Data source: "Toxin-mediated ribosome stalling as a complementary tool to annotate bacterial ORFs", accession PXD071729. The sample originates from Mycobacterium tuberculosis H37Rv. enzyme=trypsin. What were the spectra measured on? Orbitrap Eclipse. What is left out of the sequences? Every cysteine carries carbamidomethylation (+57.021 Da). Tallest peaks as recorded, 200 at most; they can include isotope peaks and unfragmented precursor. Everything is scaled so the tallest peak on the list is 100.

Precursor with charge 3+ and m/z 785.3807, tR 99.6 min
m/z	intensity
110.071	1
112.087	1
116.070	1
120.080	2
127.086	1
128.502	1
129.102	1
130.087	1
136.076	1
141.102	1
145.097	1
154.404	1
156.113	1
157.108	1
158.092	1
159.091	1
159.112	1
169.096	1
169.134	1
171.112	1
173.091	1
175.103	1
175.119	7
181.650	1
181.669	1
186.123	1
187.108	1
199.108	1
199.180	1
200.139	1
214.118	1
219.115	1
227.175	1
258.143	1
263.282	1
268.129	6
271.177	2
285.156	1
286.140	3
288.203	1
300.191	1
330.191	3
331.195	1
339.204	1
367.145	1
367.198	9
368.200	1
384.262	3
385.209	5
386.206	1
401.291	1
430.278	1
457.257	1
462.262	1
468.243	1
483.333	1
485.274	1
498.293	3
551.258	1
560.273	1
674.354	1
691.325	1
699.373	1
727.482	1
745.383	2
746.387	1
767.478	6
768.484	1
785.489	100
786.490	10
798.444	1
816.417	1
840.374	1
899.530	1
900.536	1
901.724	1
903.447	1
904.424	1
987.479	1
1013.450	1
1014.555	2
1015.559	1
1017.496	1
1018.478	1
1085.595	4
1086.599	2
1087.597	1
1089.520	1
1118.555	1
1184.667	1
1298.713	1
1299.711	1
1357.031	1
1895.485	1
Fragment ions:
175.119 y1 +R
288.203 y2 +L
430.278 y4 +AA
674.354 y6 +ED
745.383 y7 +A
816.417 y8 +A
903.447 y9 +S
1018.478 y10 +D
1089.520 y11 +A
171.112 b2 +LG
258.143 b3 +S
386.206 b5 +AG
1118.555 b13
157.108 y1-H2O
158.092 y1-NH3
271.177 y2-NH3
840.374 b11-H2O
112.087 R-NH3 immonium
120.080 F immonium
746.387 y7 M+1
Ranked matches:
  LGSAGSPGSGSFLFADSAAEDAALR: secure, 99%
Mods: none
Molecular formula: C101H156N28O37
Theoretical neutral mass: 2353.1186 Da
Mass error: +0.7 ppm
Bond coverage: 13 of 24
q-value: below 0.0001
Protein match: Cytochrome bc1 complex cytochrome b subunit (qcrB, P9WP37)
Position in protein: 496-520
Protein's organism: Mycobacterium tuberculosis
Measured neutral mass: 2353.120 Da